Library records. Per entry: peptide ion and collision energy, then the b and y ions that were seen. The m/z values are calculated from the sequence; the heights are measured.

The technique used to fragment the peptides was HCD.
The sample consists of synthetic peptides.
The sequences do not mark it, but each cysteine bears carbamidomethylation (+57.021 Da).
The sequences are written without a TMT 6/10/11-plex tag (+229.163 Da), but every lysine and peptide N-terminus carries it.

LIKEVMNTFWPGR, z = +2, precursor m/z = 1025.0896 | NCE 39
MZ:329.193; y:1000; annotation:y3
MZ:694.423; y:740; annotation:b8++
MZ:343.254; y:620; annotation:b1
MZ:767.957; y:620; annotation:b9++
MZ:942.639; y:370; annotation:b4
MZ:643.899; y:350; annotation:b7++
MZ:175.119; y:310; annotation:y1
MZ:515.273; y:270; annotation:y4
MZ:456.338; y:260; annotation:b2
MZ:1107.540; y:260; annotation:y9
MZ:853.966; y:250; annotation:y12++
MZ:860.997; y:190; annotation:b10++
MZ:1041.707; y:180; annotation:b5
MZ:1286.791; y:170; annotation:b7
MZ:797.424; y:160; annotation:y11++

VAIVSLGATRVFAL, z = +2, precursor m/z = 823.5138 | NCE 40
MZ:400.276; y:1000; annotation:b2
MZ:329.239; y:790; annotation:b1
MZ:513.360; y:600; annotation:b3
MZ:1317.789; y:410; annotation:y13
MZ:1133.668; y:360; annotation:y11
MZ:612.428; y:350; annotation:b4
MZ:699.460; y:320; annotation:b5
MZ:1034.599; y:290; annotation:y10
MZ:869.566; y:190; annotation:b7
MZ:599.379; y:170; annotation:b10++
MZ:834.483; y:170; annotation:y8
MZ:1246.752; y:150; annotation:y12
MZ:940.603; y:120; annotation:b8
MZ:947.567; y:110; annotation:y9
MZ:812.544; y:90; annotation:b6
MZ:722.448; y:70; annotation:b12++
MZ:605.377; y:60; annotation:y5
MZ:1041.651; y:60; annotation:b9
MZ:648.914; y:50; annotation:b11++
MZ:757.966; y:40; annotation:b13++
MZ:132.102; y:30; annotation:y1
MZ:203.139; y:30; annotation:y2
MZ:706.425; y:30; annotation:y6
MZ:777.462; y:20; annotation:y7

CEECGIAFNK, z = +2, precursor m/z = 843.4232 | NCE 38
MZ:865.338; y:1000; annotation:b5
MZ:376.276; y:810; annotation:y1
MZ:390.201; y:790; annotation:b1
MZ:490.319; y:730; annotation:y2
MZ:708.424; y:720; annotation:y4
MZ:519.243; y:700; annotation:b2
MZ:978.422; y:660; annotation:b6
MZ:648.286; y:610; annotation:b3
MZ:637.387; y:600; annotation:y3
MZ:1049.459; y:480; annotation:b7
MZ:808.317; y:400; annotation:b4
MZ:878.530; y:210; annotation:y6
MZ:1038.560; y:140; annotation:y7
MZ:1196.528; y:130; annotation:b8
MZ:1310.571; y:90; annotation:b9
MZ:821.508; y:80; annotation:y5
MZ:1167.603; y:80; annotation:y8
MZ:1296.646; y:60; annotation:y9